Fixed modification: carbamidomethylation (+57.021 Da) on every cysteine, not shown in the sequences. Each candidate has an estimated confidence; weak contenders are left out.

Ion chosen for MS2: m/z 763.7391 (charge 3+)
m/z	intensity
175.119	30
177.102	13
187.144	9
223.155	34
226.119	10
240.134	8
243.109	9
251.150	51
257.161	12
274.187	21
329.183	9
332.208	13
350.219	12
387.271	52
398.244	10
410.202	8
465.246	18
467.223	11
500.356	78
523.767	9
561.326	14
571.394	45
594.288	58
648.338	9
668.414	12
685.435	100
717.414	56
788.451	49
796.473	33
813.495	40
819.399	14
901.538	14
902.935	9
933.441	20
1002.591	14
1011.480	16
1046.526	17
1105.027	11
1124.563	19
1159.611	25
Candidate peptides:
1. KYPSISYGDLYTLAGVTAIEK 90%
Mods: none
Precursor error: +0.6 ppm
Intensity explained: 18%
Cleavages seen: 7 of 20
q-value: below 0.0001
From protein: Cytochrome c peroxidase, mitochondrial (Esi_0009_0009, D8LTK5)
Taxon: Ectocarpus siliculosus
Neutral mass: 2288.195 Da
Labelled peaks: 561.326 -> y5+ | 717.414 -> y7+ | 788.451 -> y8+ | 901.538 -> y9+ | 1002.591 -> y10+ | 1011.480 -> b9+ | 1124.563 -> b10+
Probably co-isolated: HLVDEPQNLIKQNCDQFEKLGEYGFQNALIVR [z=5] - 175.119 -> y1+ | 251.150 -> b2+ | 274.187 -> y2+ | 350.219 -> b3+ | 387.271 -> y3+ | 465.246 -> b4+ | 500.356 -> y4+ | 571.394 -> y5+ | 594.288 -> b5+ | 685.435 -> y6+ | 813.495 -> y7+ | 819.399 -> b7+ | 933.441 -> b8+ | 1046.526 -> b9+ | 1159.611 -> b10+

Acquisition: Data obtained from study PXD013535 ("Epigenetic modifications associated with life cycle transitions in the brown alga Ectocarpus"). The analysed material came from Ectocarpus siliculosus. Sample details: strain: Ec32; material: histones from isolated nuclei; extract: acid-extracted histones, SDS-PAGE gel band, protease digest. enzyme=trypsin. Fragment spectra were generated by HCD and measured on Q Exactive HF-X.